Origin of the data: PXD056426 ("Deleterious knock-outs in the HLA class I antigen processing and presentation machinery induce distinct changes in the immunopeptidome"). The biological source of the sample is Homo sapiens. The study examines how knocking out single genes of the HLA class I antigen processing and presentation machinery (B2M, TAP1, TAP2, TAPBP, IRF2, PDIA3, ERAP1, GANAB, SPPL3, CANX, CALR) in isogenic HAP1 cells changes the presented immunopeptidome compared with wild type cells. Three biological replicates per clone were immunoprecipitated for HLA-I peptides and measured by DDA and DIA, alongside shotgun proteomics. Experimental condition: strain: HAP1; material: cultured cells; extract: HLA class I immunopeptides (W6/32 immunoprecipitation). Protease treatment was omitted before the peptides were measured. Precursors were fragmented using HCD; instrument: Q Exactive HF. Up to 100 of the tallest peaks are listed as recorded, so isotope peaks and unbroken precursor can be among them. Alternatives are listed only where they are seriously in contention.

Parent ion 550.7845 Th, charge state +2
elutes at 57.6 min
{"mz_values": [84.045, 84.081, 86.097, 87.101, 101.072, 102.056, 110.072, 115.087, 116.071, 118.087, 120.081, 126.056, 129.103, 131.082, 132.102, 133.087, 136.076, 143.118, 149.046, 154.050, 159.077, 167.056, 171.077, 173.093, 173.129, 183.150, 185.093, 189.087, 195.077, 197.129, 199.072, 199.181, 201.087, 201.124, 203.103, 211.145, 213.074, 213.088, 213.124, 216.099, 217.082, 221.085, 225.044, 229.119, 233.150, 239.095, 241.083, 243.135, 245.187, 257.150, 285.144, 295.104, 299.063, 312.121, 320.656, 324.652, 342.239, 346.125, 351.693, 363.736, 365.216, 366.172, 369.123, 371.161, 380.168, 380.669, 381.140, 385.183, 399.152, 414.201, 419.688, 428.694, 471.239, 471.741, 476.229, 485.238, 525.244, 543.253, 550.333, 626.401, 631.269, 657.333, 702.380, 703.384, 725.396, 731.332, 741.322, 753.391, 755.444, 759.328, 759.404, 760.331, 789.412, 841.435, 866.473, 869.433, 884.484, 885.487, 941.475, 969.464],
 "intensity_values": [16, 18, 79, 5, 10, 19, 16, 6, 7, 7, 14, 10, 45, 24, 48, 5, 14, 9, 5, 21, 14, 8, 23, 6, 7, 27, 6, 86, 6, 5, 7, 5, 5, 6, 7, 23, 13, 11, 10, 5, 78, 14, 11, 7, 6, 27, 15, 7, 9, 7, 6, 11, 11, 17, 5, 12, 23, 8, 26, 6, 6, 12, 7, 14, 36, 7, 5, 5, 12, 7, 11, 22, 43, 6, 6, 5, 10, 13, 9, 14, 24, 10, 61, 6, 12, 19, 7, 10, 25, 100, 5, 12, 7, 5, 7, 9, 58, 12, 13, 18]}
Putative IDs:
1. SEEERQPLL (confident)
Precursor mass error: +3.2 ppm | Intensity explained: 53% | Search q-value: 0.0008 | Protein: Solute carrier family 49 member 4 (SLC49A4, Q96SL1) | Protein positions: 7-15 | Neutral mass: 1099.554 Da
Peaks accounted for: 84.045 = imm. E-18 | 86.097 = imm. L/I | 87.101 = imm. L/I iso1 | 101.072 = imm. Q | 102.056 = imm. E | 132.102 = y1 | 183.150 = internal-PL-28 | 189.087 = a2 | 199.072 = b2-18 | 211.145 = internal-PL | 217.082 = b2 | 245.187 = y2 | 342.239 = y3 | 346.125 = b3 | 371.161 = b6-18(2+) | 380.168 = b6(2+) | 380.669 = b6(2+) iso1 | 419.688 = b7-18(2+) | 428.694 = b7(2+) | 476.229 = b8-18(2+) | 485.238 = b8(2+) | 543.253 = internal-EERQ | 626.401 = y5 | 631.269 = b5 | 731.332 = a6 | 741.322 = b6-18 | 755.444 = y6 | 759.328 = b6 | 760.331 = b6 iso1 | 866.473 = y7-18 | 884.484 = y7 | 885.487 = y7 iso1 | 941.475 = a8 | 969.464 = b8